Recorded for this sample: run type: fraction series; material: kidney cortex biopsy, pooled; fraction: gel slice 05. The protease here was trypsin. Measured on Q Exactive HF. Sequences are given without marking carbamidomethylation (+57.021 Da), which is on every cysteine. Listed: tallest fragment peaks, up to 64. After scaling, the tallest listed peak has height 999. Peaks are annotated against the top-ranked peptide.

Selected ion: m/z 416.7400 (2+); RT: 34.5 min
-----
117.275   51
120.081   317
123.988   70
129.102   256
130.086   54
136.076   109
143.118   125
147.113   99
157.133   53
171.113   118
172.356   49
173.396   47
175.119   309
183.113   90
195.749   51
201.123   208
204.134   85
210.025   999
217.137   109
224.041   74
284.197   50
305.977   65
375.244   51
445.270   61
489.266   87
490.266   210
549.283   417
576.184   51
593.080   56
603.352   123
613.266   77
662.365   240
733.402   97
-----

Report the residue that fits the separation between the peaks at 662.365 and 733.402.
With a residue mass of 71.037, alanine (A) matches the gap of 71.037.

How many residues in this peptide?
Length: 8 residues.

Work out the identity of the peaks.
175.119 y1; 549.283 y5; 662.365 y6; 733.402 y7; 171.113 b2; 284.197 b3; 143.118 a2

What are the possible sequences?
VAIMVSGR
Estimated confidence: 95%

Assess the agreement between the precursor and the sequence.
From the calculated m/z, 416.7391, an error of +2.1 ppm follows.

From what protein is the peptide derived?
ATP-binding cassette sub-family A member 6 (ABCA6, Q8N139), residues 1483 to 1490; the same sequence is also encoded elsewhere (other genes: 2).

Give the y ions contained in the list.
y1, y5, y6 and y7.

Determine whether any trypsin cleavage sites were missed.
No, none.